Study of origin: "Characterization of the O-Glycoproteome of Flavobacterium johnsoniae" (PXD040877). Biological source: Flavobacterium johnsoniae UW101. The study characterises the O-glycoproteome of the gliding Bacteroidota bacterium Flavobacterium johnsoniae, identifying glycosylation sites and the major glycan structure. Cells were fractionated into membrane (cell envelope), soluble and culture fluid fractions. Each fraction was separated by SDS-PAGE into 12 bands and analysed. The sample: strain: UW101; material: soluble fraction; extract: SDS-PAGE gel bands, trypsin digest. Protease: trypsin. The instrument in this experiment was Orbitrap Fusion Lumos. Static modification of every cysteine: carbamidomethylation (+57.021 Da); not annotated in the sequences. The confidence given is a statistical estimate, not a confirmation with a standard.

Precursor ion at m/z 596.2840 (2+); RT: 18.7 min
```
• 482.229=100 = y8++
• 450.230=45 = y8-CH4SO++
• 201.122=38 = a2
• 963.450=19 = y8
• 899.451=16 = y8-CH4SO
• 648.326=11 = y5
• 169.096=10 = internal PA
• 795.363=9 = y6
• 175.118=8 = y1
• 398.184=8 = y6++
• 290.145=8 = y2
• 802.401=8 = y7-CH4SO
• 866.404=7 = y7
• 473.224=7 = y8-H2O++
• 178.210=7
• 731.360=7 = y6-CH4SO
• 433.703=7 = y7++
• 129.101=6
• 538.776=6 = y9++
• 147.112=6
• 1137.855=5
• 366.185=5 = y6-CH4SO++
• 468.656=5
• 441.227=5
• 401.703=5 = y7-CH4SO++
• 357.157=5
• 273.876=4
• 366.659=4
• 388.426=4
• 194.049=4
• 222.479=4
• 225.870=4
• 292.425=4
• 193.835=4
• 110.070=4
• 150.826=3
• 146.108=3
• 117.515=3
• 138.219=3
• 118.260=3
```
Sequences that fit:
  DIPAM(+15.99)TKEDR [99%]
Mods: oxidation on M5
Chemical formula: C48H82N14O19S
Precursor mass error: -5.6 ppm
Intensity explained: 78%
Cleavages seen: 7 of 9
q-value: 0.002
Protein match: Hypothetical lipoprotein (Fjoh_1918, A5FIL2)
Protein positions: 70-79
Protein's organism: Flavobacterium johnsoniae
Observed mass: 1190.553 Da
Order not shown by the fragments: T6-E8